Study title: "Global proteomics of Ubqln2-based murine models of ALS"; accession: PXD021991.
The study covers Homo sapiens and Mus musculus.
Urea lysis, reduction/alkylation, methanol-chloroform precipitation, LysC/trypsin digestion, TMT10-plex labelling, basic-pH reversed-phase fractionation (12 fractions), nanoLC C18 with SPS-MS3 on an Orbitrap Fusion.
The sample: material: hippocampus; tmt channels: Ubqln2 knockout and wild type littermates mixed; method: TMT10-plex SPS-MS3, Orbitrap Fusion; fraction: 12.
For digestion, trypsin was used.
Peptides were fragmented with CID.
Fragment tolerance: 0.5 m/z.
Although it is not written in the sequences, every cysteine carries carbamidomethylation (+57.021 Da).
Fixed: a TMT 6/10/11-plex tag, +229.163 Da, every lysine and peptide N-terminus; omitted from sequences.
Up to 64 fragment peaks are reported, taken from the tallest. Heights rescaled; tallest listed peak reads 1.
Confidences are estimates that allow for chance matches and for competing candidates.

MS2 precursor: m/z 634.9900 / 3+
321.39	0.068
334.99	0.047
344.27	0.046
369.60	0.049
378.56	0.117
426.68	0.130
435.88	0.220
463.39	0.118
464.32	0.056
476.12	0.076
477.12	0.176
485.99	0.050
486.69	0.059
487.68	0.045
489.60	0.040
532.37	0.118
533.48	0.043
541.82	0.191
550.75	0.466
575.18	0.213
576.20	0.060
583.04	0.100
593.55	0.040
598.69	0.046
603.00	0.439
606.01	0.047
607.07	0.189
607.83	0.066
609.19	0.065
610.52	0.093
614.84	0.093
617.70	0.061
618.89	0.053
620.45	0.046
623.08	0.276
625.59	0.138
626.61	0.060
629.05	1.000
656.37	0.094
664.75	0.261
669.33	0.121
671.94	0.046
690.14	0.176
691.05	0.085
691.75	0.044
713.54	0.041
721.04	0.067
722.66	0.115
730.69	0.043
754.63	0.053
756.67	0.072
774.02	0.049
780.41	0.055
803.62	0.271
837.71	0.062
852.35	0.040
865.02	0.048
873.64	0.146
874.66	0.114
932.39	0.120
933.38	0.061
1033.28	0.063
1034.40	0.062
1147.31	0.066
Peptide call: NMGHSNTEIDVTSLR (0.99)
Chemical formula: C75[13C]4H132N23[15N]O28S; Calculated monoisotopic mass: 1901.9468 Da; Matched intensity: 56%; Bonds covered: 11 of 14; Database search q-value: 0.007; Species: Homo sapiens; Precursor neutral mass: 1901.948 Da; Specificity: one end was not made by the enzyme
Matched peaks: {"629.05": "parent-H2O^3+", "550.75": "b8^2+", "803.62": "y7", "664.75": "b10^2+", "435.88": "b6^2+", "575.18": "y5", "541.82": "b8-H2O^2+", "607.07": "b9^2+", "690.14": "y6", "477.12": "y13^3+ or b7-H2O^2+", "669.33": "b4", "932.39": "y8", "532.37": "b3", "378.56": "b5^2+", "691.05": "y6 M+1", "476.12": "y4", "617.70": "y11^2+", "933.38": "y8 M+1", "576.20": "y5 M+1", "780.41": "y14^2+", "865.02": "b14^2+", "344.27": "b1", "533.48": "b3 M+1", "852.35": "b6-H2O"}